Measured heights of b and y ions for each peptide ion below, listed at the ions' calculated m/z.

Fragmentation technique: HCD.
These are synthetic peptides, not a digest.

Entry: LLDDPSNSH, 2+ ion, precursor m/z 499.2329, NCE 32
m=156.077 i=15 y1
m=227.175 i=19 b2
m=243.109 i=12 y2
m=271.122 i=3 y5++
m=342.202 i=6 b3
m=357.152 i=9 y3
m=444.184 i=9 y4
m=457.229 i=2 b4
m=541.237 i=100 y5
m=656.263 i=15 y6
m=771.290 i=45 y7
m=884.374 i=14 y8

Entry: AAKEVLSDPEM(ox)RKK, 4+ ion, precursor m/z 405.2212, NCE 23
m=143.081 i=2 b2
m=147.113 i=2 y1
m=250.147 i=1 b5++
m=268.818 i=2 y6+++
m=271.176 i=1 b3
m=289.676 i=1 y4++
m=306.689 i=4 b6++
m=336.171 i=2 y8+++
m=350.205 i=2 b7++
m=373.866 i=3 y9+++
m=400.219 i=5 b4
m=402.723 i=68 y6++
m=407.719 i=2 b8++
m=456.245 i=1 b9++
m=460.237 i=12 y7++
m=492.601 i=6 y12+++
m=499.287 i=39 b5
m=503.753 i=100 y8++
m=516.280 i=10 y13+++
m=560.295 i=13 y9++
m=612.372 i=3 b6
m=674.350 i=2 y11++

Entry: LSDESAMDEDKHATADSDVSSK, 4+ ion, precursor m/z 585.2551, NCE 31
m=147.113 i=28 y1
m=201.123 i=52 b2
m=234.145 i=30 y2
m=316.150 i=7 b3
m=321.177 i=50 y3
m=420.245 i=58 y4
m=445.193 i=3 b4
m=497.230 i=7 y14+++
m=532.225 i=4 b5
m=535.272 i=9 y5
m=535.573 i=4 y15+++
m=559.260 i=18 y11++
m=579.253 i=13 y16+++
m=602.932 i=8 y17+++
m=622.304 i=39 y6
m=623.307 i=38 y12++
m=631.943 i=38 y18+++
m=674.957 i=17 y19+++
m=680.821 i=19 y13++
m=713.299 i=40 y20+++
m=737.331 i=39 y7
m=742.310 i=83 y21+++
m=745.342 i=29 y14++
m=802.855 i=89 y15++
m=808.368 i=40 y8
m=868.376 i=100 y16++
m=903.894 i=72 y17++
m=909.416 i=52 y9
m=947.410 i=92 y18++
m=980.453 i=39 y10
m=1011.931 i=19 y19++
m=1069.445 i=4 y20++
m=1117.512 i=27 y11

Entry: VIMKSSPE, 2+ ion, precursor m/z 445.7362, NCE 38
m=148.060 i=3 y1
m=213.160 i=18 b2
m=245.113 i=100 y2
m=332.145 i=18 y3
m=419.177 i=3 y4
m=547.272 i=24 y5
m=559.327 i=2 b5
m=646.359 i=3 b6
m=678.313 i=27 y6
m=791.397 i=3 y7

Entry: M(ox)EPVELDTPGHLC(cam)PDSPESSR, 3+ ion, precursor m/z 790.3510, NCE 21
m=277.085 i=49 b2
m=374.138 i=2 b3
m=473.206 i=8 b4
m=602.249 i=7 b5
m=611.774 i=2 b11++
m=662.310 i=5 y6
m=668.316 i=3 b12++
m=715.333 i=8 b6
m=719.823 i=12 y13++
m=748.331 i=5 b13++
m=770.346 i=21 y14++
m=827.860 i=19 y15++
m=830.360 i=4 b7
m=854.371 i=2 b15++
m=874.390 i=8 y8
m=884.402 i=22 y16++
m=931.408 i=2 b8
m=948.923 i=22 y17++
m=998.457 i=5 y18++
m=1034.421 i=4 y9
m=1046.984 i=100 y19++
m=1111.505 i=1 y20++
m=1147.505 i=1 y10

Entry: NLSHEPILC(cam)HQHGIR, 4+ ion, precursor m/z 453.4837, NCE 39
m=175.119 i=61 y1
m=228.134 i=3 b2
m=241.645 i=8 y4++
m=288.203 i=8 y2
m=345.224 i=61 y3
m=374.204 i=58 y6++
m=452.225 i=3 b4
m=454.219 i=44 y7++
m=482.283 i=100 y4
m=510.761 i=31 y8++
m=567.303 i=10 y9++
m=581.268 i=6 b5
m=610.342 i=82 y5
m=615.830 i=27 y10++
m=678.321 i=3 b6
m=747.401 i=66 y6
m=907.432 i=42 y7
m=1020.516 i=27 y8
m=1230.652 i=3 y10

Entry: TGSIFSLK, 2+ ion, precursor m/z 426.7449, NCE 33
m=147.113 i=37 y1
m=159.076 i=62 b2
m=246.108 i=16 b3
m=260.197 i=32 y2
m=304.194 i=2 y5++
m=347.229 i=54 y3
m=494.297 i=100 y4
m=607.381 i=28 y5
m=694.413 i=53 y6
m=751.435 i=70 y7

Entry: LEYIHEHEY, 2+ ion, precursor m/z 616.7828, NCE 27
m=182.081 i=9 y1
m=243.134 i=100 b2
m=311.124 i=6 y2
m=357.646 i=10 y5++
m=406.197 i=46 b3
m=414.188 i=9 y6++
m=448.183 i=33 y3
m=461.725 i=22 b7++
m=495.719 i=69 y7++
m=519.281 i=3 b4
m=526.246 i=53 b8++
m=560.241 i=35 y8++
m=577.225 i=24 y4
m=656.340 i=10 b5
m=714.284 i=80 y5
m=785.383 i=12 b6
m=827.368 i=41 y6
m=922.442 i=22 b7
m=990.432 i=87 y7
m=1051.484 i=5 b8
m=1119.474 i=21 y8

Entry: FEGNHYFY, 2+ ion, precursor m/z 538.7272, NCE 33
m=182.081 i=100 y1
m=277.118 i=53 b2
m=293.124 i=11 b5++
m=329.150 i=29 y2
m=334.140 i=4 b3
m=374.656 i=7 b6++
m=448.190 i=14 b7++
m=492.213 i=4 y3
m=585.242 i=59 b5
m=629.272 i=25 y4
m=743.315 i=4 y5
m=748.305 i=75 b6
m=800.336 i=46 y6
m=895.373 i=18 b7
m=929.379 i=26 y7

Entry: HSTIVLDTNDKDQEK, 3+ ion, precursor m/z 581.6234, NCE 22
m=225.098 i=33 b2
m=324.172 i=17 y5++
m=489.230 i=100 y8++
m=538.298 i=17 b5
m=670.328 i=33 b12++
m=759.886 i=67 y13++
m=766.409 i=50 b7
m=803.402 i=67 y14++